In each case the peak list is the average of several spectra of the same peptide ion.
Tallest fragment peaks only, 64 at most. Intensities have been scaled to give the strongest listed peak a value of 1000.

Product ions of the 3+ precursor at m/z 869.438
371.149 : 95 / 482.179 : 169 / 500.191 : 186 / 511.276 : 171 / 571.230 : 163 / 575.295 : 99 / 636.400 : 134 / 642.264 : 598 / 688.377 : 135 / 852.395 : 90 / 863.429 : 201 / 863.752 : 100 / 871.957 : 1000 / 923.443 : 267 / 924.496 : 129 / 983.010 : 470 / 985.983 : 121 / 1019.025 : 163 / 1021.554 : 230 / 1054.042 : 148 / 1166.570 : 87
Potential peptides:
1) PGESEAAPLAFVDETAPHVIIGEEK - fairly high, 90%
Formula: C116H180N28O40; Calculated mass: 2605.2912 Da; Stretches of unproven order: P1-S4, P8-L9, F11-A16, H18-V19, I21-K25
Identified fragments:
* 642.26 = b7
* 983.01 = y18++
* 923.44 = b10
* 1021.55 = y9
* 863.43 = precursor-H2O+++
* 500.19 = b5
* 511.28 = y9++
* 482.18 = b5-H2O
* 571.23 = b6
* 1054.04 = y20++
* 688.38 = y6
* 924.50 = y8
* 863.75 = precursor-NH3+++
* 575.30 = y5
* 371.15 = b4
* 852.40 = b9

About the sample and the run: This one is from Zea mays. Fragmentation was carried out by CID.